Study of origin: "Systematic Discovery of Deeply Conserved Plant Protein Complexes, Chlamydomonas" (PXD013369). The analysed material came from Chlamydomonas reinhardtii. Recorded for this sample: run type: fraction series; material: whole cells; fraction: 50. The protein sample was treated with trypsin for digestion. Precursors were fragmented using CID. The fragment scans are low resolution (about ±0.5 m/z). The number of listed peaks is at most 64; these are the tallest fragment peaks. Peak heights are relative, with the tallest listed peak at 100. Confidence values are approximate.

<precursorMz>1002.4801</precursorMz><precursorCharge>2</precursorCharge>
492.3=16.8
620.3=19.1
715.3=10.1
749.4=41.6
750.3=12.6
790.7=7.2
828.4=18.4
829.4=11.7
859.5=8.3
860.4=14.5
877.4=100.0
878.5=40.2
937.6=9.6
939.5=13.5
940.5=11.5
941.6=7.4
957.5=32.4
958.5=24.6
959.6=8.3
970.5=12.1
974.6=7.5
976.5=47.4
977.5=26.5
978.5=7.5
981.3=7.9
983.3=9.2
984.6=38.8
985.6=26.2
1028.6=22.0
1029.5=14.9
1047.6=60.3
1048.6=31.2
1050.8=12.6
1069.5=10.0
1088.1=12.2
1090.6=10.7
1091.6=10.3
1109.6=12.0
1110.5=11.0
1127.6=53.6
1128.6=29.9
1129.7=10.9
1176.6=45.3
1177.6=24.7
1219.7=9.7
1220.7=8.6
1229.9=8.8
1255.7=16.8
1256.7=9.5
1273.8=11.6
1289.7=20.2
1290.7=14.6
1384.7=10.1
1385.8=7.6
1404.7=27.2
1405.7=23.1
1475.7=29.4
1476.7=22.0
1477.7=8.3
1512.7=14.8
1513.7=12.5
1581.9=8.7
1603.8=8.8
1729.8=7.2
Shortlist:
#1 ATDLQADLEAVQEQSETR | 99%
Modified residues: none
Error: +0.7 ppm
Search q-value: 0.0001
Protein match: GRIP domain-containing protein (CHLRE_05g236050v5, A0A2K3DSS4)
Protein positions: 1404-1421
Protein's organism: Chlamydomonas reinhardtii
Precursor neutral mass: 2002.946 Da
What each peak is:
877.4,y7
1047.6,y9
1127.6,b11
976.5,y8
1176.6,y10
749.4,y6
878.5,y7 isotope
957.5,b9
1048.6,y9 isotope
1128.6,b11 isotope
1475.7,y13
1404.7,y12
977.5,y8 isotope
1177.6,y10 isotope
1405.7,y12 isotope
1028.6,b10
1476.7,y13 isotope
1289.7,y11
620.3,y5
828.4,b8
492.3,y4
1255.7,b12
1512.7,b14
1290.7,y11 isotope
860.4,y7-NH3
939.5,b9-H2O
750.3,y6 isotope
1513.7,b14 isotope
1109.6,b11-H2O
829.4,b8 isotope
715.3,b7
1384.7,b13
1256.7,b12 isotope
1603.8,y14
1385.8,b13 isotope